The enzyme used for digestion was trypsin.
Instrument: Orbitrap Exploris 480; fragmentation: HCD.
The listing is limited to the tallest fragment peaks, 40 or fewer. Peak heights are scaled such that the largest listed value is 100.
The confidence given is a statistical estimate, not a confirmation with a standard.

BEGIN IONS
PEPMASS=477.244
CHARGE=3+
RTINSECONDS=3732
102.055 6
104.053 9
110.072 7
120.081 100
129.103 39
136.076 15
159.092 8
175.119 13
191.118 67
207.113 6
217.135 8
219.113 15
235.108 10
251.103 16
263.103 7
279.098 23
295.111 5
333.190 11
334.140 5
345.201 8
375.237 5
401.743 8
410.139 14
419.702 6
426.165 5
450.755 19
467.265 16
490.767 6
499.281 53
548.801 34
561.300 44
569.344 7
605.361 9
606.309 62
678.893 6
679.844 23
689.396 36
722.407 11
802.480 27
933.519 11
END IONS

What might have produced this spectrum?
#1 AFDYMLKGESIR, 0.99

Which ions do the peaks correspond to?
102.055: imm. E, 104.053: imm. M, 120.081: imm. F, 136.076: imm. Y, 175.119: y1, 191.118: a2, 219.113: b2, 235.108: int FD-CO, 251.103: int DY-CO, 263.103: int FD, 279.098: int DY, 295.111: int YM, 334.140: b3, 345.201: y6++, 375.237: y3, 401.743: y7++, 410.139: int DYM, 426.165: int FDY, 467.265: y8++, 548.801: y9++, 561.300: y5, 606.309: y10++, 679.844: y11++, 689.396: y6, 802.480: y7, 933.519: y8